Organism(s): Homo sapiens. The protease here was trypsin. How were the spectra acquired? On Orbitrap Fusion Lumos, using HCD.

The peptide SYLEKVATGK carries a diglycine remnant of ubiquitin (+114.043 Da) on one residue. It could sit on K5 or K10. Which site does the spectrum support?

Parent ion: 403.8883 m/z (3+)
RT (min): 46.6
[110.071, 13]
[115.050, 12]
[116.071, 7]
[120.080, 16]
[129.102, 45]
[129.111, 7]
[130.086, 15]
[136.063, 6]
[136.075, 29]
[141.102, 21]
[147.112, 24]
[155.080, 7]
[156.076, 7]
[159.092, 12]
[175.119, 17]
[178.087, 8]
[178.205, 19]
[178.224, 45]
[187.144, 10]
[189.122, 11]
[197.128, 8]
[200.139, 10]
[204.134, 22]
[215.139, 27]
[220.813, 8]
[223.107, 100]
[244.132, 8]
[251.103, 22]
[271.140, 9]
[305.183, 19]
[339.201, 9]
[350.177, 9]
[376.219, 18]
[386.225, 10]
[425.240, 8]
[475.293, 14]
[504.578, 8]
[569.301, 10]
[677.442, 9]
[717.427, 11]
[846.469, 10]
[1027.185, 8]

When tested against y1 at 147.112, y2 at 204.134 and y3 at 305.183, the placement at K5 holds and the placement at K10 does not. It is on K5, making the peptide SYLEK(gg)VATGK.

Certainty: 99%
Identified fragments: 129.10 is y1-H2O, 130.09 is y1-NH3, 136.08 is immonium Y, 147.11 is y1, 204.13 is y2, 223.11 is a2, 251.10 is b2, 305.18 is y3, 376.22 is y4, 475.29 is y5, 717.43 is y6, 846.47 is y7